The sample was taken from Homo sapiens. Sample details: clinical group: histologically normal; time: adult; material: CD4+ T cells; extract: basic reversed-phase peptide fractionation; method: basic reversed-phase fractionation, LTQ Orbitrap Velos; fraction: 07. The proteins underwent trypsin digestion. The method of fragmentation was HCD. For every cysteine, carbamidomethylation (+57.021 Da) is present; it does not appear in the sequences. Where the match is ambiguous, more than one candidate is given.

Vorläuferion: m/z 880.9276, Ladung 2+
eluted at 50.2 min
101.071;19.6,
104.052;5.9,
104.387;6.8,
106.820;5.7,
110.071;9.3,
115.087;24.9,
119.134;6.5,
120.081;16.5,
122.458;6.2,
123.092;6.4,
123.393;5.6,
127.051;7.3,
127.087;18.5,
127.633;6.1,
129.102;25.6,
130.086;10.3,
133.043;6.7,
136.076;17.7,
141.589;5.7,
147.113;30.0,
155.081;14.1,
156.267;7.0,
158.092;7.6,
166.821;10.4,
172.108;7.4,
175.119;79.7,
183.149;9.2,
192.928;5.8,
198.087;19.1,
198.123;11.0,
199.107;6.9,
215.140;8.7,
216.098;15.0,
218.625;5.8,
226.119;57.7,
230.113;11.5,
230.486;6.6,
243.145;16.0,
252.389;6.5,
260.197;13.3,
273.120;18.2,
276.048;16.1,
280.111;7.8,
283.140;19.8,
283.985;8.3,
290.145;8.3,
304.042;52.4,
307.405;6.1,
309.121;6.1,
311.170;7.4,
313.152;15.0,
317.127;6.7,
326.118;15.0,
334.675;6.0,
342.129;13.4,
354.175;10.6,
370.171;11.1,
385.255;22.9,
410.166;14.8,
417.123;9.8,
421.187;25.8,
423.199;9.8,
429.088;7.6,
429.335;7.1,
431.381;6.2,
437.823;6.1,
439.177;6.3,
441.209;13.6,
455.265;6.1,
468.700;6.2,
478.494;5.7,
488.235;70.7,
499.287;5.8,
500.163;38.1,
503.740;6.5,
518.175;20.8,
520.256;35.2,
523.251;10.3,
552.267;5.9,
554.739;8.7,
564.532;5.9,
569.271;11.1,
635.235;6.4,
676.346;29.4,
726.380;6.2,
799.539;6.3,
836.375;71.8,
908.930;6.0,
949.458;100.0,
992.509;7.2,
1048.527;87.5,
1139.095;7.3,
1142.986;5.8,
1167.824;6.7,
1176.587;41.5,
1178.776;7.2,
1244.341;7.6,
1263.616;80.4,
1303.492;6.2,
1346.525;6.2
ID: (carb)-TAGPQSQVLCGVVMDR
Estimated confidence: 99%
Alternatives: none
PTMs: carbamylation on the N-terminus; Elemental formula: C71H121N23O25S2; Precursor mass error: +3.5 ppm; Species: Homo sapiens; Observed mass: 1759.841 Da; Order not shown by the fragments: T1-A2, G11-V12
Interpreted peaks: imm(Q) at 101.071 | imm(M) at 104.052 | imm(C(cam)) at 133.043 | y1-NH3 at 158.092 | y1 at 175.119 | b2-H2O at 198.087 | b2 at 216.098 | internal AGP at 226.119 | b3 at 273.120 | internal GPQ at 283.140 | y2 at 290.145 | internal PQS at 313.152 | internal CGV at 317.127 | internal AGPQ at 354.175 | b4 at 370.171 | y3 at 421.187 | internal PQSQ at 441.209 | y4 at 520.256 | y6 at 676.346 | y7 at 836.375 | y8 at 949.458 | y9 at 1048.527 | y10 at 1176.587 | y11 at 1263.616